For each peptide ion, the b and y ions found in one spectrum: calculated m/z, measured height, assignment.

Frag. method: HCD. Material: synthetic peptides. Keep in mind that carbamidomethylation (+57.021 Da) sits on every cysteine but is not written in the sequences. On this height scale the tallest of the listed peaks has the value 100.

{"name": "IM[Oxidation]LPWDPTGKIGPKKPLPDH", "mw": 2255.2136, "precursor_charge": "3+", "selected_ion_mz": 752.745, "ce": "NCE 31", "mzs": [261.127, 942.012, 742.933, 156.077, 374.211, 368.156, 998.554, 800.446, 578.293, 578.297, 988.557, 893.486, 931.536, 1101.641, 1484.858, 271.104, 772.370, 643.883, 694.406, 481.241], "intensities": [100, 88, 53, 51, 30, 28, 28, 18, 13, 13, 11, 10, 6, 6, 6, 5, 3, 2, 2, 2], "annotation": ["b_2", "y_17^2", "y_14^2", "y_1", "b_3", "y_3", "y_18^2", "y_15^2", "y_5", "b_10^2", "y_9", "y_16^2", "y_8", "y_10", "y_14", "y_2", "b_6", "y_12^2", "y_13^2", "y_4"]}

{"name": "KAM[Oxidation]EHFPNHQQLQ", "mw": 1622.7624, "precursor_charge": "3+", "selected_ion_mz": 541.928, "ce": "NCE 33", "mzs": [147.076, 682.812, 618.783, 613.276, 260.160, 739.354, 554.753, 307.142, 653.337, 760.345, 380.676, 864.432, 432.720, 476.217, 200.139, 516.278, 1108.499], "intensities": [100, 39, 32, 23, 15, 14, 13, 12, 9, 8, 6, 6, 3, 2, 2, 2, 2], "annotation": ["y_1", "b_11^2", "b_10^2", "b_5", "y_2", "b_12^2", "b_9^2", "b_5^2", "y_5", "b_6", "b_6^2", "y_7", "y_7^2", "b_4", "b_2", "y_4", "b_9"]}

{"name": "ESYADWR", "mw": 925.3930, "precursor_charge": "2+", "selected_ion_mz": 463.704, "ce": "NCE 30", "mzs": [547.262, 476.225, 361.198, 710.326, 175.119, 797.358, 355.666, 217.082, 380.145], "intensities": [100, 82, 76, 40, 14, 10, 8, 6, 1], "annotation": ["y_4", "y_3", "y_2", "y_5", "y_1", "y_6", "y_5^2", "b_2", "b_3"]}

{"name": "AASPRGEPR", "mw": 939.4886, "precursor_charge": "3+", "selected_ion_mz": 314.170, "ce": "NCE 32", "mzs": [175.119, 272.172, 399.714, 435.233, 143.081, 356.198, 458.236], "intensities": [100, 65, 20, 18, 9, 9, 8], "annotation": ["y_1", "y_2", "y_7^2", "y_8^2", "b_2", "y_6^2", "y_4"]}

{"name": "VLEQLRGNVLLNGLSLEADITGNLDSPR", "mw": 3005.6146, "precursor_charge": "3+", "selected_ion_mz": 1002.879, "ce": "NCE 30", "mzs": [859.427, 758.379, 359.204, 703.909, 1158.575, 1122.663, 1087.538, 1287.618, 1009.579, 1235.747, 972.511, 272.172, 1487.734, 505.293, 474.231, 701.358, 910.510, 1400.702, 1519.896, 1349.790, 561.835, 1406.811, 587.315, 213.160, 175.119, 739.446, 618.377, 455.759, 675.399, 803.967, 1606.927, 760.451, 1720.012, 583.345, 1771.882, 470.261, 1657.839, 342.202, 1018.063, 1849.054, 796.468, 486.759, 1125.129, 925.031], "intensities": [100, 84, 71, 71, 66, 56, 54, 54, 51, 46, 41, 35, 33, 20, 20, 20, 19, 19, 19, 18, 17, 13, 12, 12, 12, 11, 11, 10, 10, 9, 7, 5, 4, 3, 3, 3, 3, 2, 2, 2, 2, 2, 1, 1], "annotation": ["y_8", "y_7", "y_3", "b_13^2", "y_11", "b_10", "y_10", "y_12", "b_9", "b_11", "y_9", "y_2", "y_14", "b_9^2", "y_4", "y_6", "b_8", "y_13", "b_14", "b_12", "b_10^2", "b_13", "y_5", "b_2", "y_1", "b_6", "b_11^2", "b_8^2", "b_12^2", "b_15^2", "b_15", "b_14^2", "b_16", "b_5", "y_17", "b_4", "y_16", "b_3", "b_19^2", "b_17", "b_7", "y_9^2", "b_21^2", "b_17^2"]}

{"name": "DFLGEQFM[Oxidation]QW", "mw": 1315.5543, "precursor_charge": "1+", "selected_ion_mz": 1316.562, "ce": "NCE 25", "mzs": [480.191, 837.378, 627.260, 333.156, 984.413, 690.309, 1112.472, 562.251, 755.318, 941.382, 1054.466, 376.187, 263.103, 433.208, 884.361, 1201.535, 205.097], "intensities": [100, 95, 71, 68, 59, 54, 45, 36, 36, 28, 27, 23, 20, 16, 6, 2, 1], "annotation": ["y_3", "b_7", "y_4", "y_2", "b_8", "b_6", "b_9", "b_5", "y_5", "y_7", "y_8", "b_3", "b_2", "b_4", "y_6", "y_9", "y_1"]}

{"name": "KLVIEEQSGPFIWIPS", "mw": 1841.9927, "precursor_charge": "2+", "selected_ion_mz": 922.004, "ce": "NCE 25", "mzs": [203.103, 764.414, 820.956, 671.374, 1341.741, 316.187, 614.832, 454.339, 1228.657, 583.381, 712.424, 840.483, 869.482, 341.255, 502.266, 1527.821, 1640.905, 927.515, 984.536, 762.419, 242.186, 541.298, 1131.583, 1081.589], "intensities": [100, 69, 36, 35, 14, 13, 11, 5, 5, 3, 3, 3, 3, 3, 3, 3, 2, 2, 2, 1, 1, 1, 1, 1], "annotation": ["y_2", "b_13^2", "b_14^2", "b_12^2", "b_12", "y_3", "b_11^2", "b_4", "b_11", "b_5", "b_6", "b_7", "b_15^2", "b_3", "y_4", "b_13", "b_14", "b_8", "b_9", "y_6", "b_2", "b_10^2", "y_10", "b_10"]}

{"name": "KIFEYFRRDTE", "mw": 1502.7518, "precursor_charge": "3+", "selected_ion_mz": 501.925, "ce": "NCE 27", "mzs": [631.794, 688.336, 493.738, 558.259, 148.060, 242.186, 628.333, 249.108, 518.297, 520.236, 412.206, 389.255, 681.361, 338.672], "intensities": [100, 87, 11, 6, 3, 3, 3, 2, 1, 1, 1, 1, 1, 1], "annotation": ["y_9^2", "y_10^2", "y_7^2", "y_8^2", "y_1", "b_2", "b_9^2", "y_2", "b_4", "y_4", "y_6^2", "b_3", "b_5", "y_5^2"]}

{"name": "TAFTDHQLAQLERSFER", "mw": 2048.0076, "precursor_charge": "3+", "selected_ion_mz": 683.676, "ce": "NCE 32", "mzs": [757.397, 865.434, 938.969, 688.868, 814.911, 173.092, 624.838, 175.119, 568.296, 320.160, 678.333, 974.487, 347.685, 538.262, 673.294, 914.437, 532.778, 937.955, 694.363, 756.384, 421.208, 468.749, 226.119, 985.474, 536.235, 873.434, 799.900, 1113.532, 304.162, 801.353], "intensities": [100, 77, 59, 50, 47, 38, 30, 26, 13, 10, 9, 6, 6, 5, 4, 3, 3, 3, 3, 3, 2, 2, 2, 2, 2, 2, 2, 1, 1, 1], "annotation": ["y_12^2", "y_14^2", "y_15^2", "y_11^2", "y_13^2", "b_2", "y_10^2", "y_1", "y_9^2", "b_3", "b_12^2", "y_16^2", "y_5^2", "y_4", "b_6", "b_8", "y_8^2", "b_16^2", "y_5", "b_13^2", "b_4", "y_7^2", "y_3^2", "b_9", "b_5", "b_15^2", "b_14^2", "b_10", "y_2", "b_7"]}

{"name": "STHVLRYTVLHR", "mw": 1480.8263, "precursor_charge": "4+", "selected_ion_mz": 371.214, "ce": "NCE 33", "mzs": [312.178, 431.923, 175.119, 578.851, 425.262, 529.317, 479.759, 524.330, 156.593, 213.135, 189.087, 347.703, 326.146, 429.235, 472.775, 465.605, 625.378, 958.510, 788.441, 353.214, 654.365, 857.463, 647.381, 320.175], "intensities": [100, 83, 72, 65, 55, 50, 20, 16, 14, 10, 9, 9, 9, 9, 7, 6, 4, 4, 3, 3, 2, 2, 2, 2], "annotation": ["y_2", "y_10^3", "y_1", "y_9^2", "y_3", "y_8^2", "b_8^2", "y_4", "y_2^2", "y_3^2", "b_2", "b_6^2", "b_3", "b_7^2", "y_7^2", "y_11^3", "y_5", "b_8", "y_6", "y_8^3", "b_11^2", "b_7", "y_10^2", "b_8^3"]}

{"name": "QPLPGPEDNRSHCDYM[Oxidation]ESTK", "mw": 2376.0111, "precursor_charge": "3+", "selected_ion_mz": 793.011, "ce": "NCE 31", "mzs": [1019.915, 971.389, 339.203, 942.878, 772.317, 774.334, 1076.457, 147.113, 335.193, 248.160, 464.235, 226.119, 611.271, 829.830], "intensities": [100, 49, 31, 28, 26, 21, 20, 13, 13, 10, 8, 8, 7, 6], "annotation": ["y_17^2", "y_16^2", "b_3", "y_15^2", "y_12^2", "y_6", "y_18^2", "y_1", "y_3", "y_2", "y_4", "b_2", "y_5", "y_13^2"]}

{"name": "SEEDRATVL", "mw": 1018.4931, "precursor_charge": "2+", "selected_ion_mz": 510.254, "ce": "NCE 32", "mzs": [803.426, 789.337, 888.406, 132.102, 217.082, 674.383, 231.170, 688.290, 617.253, 559.356, 395.172, 932.468, 344.648, 309.130, 346.124], "intensities": [100, 82, 47, 44, 42, 22, 17, 13, 9, 7, 5, 4, 3, 2, 2], "annotation": ["y_7", "b_7", "b_8", "y_1", "b_2", "y_6", "y_2", "b_6", "b_5", "y_5", "b_7^2", "y_8", "b_6^2", "b_5^2", "b_3"]}

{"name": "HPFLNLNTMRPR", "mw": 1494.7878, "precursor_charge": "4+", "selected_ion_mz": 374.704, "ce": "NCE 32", "mzs": [382.187, 235.119, 387.706, 444.248, 330.684, 501.269, 272.172, 495.271, 175.119, 609.314, 280.160, 774.404, 660.361, 559.313, 214.640, 428.273, 722.398, 557.811], "intensities": [100, 87, 66, 53, 43, 40, 35, 22, 20, 13, 10, 4, 3, 3, 2, 2, 2, 1], "annotation": ["b_3", "b_2", "y_6^2", "y_7^2", "y_5^2", "y_8^2", "y_2", "b_4", "y_1", "b_5", "y_4^2", "y_6", "y_5", "y_4", "y_3^2", "y_3", "b_6", "y_9^2"]}

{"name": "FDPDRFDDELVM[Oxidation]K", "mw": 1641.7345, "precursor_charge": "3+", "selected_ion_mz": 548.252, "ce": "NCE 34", "mzs": [690.827, 294.148, 263.103, 147.113, 393.217, 631.283, 506.301, 642.300, 360.155, 316.145, 584.787, 748.340, 635.343, 748.822, 750.370], "intensities": [100, 63, 49, 30, 24, 20, 12, 12, 9, 9, 9, 7, 7, 3, 2], "annotation": ["y_11^2", "y_2", "b_2", "y_1", "y_3", "b_5", "y_4", "y_10^2", "b_3", "b_5^2", "y_9^2", "y_12^2", "y_5", "b_12^2", "y_6"]}